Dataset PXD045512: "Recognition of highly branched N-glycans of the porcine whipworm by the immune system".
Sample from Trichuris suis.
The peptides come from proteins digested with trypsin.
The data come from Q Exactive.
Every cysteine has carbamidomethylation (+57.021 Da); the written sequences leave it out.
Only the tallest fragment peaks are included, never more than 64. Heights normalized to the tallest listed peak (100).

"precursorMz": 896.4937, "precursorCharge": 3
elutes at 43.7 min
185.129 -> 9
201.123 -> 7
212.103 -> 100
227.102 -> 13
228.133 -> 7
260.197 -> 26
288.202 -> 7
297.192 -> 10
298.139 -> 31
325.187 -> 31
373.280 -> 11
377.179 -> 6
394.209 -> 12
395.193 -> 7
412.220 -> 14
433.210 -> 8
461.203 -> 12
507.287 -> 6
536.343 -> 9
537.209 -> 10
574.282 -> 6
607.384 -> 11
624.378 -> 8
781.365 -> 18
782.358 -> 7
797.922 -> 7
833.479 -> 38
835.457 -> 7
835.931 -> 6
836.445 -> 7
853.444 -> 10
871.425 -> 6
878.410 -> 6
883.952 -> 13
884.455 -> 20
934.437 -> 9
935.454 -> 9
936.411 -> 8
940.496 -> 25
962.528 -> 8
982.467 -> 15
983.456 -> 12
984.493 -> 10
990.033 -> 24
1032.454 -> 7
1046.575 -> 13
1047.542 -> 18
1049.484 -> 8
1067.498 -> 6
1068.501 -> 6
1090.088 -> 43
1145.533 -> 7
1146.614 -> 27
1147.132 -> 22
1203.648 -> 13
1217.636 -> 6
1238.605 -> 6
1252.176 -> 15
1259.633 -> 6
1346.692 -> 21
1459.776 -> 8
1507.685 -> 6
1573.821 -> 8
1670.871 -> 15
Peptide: ALPNISLVIGDRDFTLEPEAYILK (almost certain, 99%)
PTMs: none
Formula: C124H199N29O37
Theoretical neutral mass: 2686.4582 Da
Error: +0.4 ppm
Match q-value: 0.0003
Measured neutral mass: 2686.459 Da
Fragment ions: 260.197 (y_2+); 373.280 (y_3+); 536.343 (y_4+); 607.384 (y_5+); 833.479 (y_7+); 962.528 (y_8+); 797.922 (y_13++); 883.952 (y_15++); 940.496 (y_16++); 990.033 (y_17++); 1046.575 (y_18++); 1090.088 (y_19++); 1146.614 (y_20++); 1203.648 (y_21++); 1252.176 (y_22++); 185.129 (b_2+); 298.139 (int(PEA)); 325.187 (int(LPN)); 412.220 (int(PNIS)); 461.203 (int(PEAY)); 884.455 (y_15++ isotope)